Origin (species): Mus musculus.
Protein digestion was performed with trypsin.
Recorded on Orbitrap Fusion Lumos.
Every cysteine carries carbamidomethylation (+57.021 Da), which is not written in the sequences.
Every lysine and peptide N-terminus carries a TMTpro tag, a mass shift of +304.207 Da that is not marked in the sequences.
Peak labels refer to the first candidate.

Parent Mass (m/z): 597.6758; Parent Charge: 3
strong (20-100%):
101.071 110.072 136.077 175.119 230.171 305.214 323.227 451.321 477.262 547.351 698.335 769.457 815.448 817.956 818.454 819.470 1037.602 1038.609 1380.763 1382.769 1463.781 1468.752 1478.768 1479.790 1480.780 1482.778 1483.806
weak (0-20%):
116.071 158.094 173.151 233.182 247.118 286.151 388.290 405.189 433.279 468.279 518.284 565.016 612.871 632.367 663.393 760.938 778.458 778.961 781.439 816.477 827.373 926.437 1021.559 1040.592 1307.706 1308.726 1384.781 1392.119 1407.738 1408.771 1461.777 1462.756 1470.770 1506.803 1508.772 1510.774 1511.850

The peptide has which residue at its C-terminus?
The residue is arginine (R).

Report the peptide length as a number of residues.
Residue count: 9.

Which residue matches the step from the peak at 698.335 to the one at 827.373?
The spacing of 129.038 matches glutamate (E), whose residue mass is 129.043.

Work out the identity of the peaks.
101.07 = immonium Q | 136.08 = immonium Y | 158.09 = y1-NH3 | 175.12 = y1 | 286.15 = y2-NH3 | 305.21 = tag ion | 405.19 = y6-H2O²⁺ | 433.28 = b1 | 547.35 = b4²⁺ | 612.87 = b5²⁺ | 663.39 = b6²⁺ | 698.34 = y5 | 827.37 = y6 | 926.44 = y7

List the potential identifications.
QKVEMTYQR
Est. probability: 0.99
Other contenders: n/a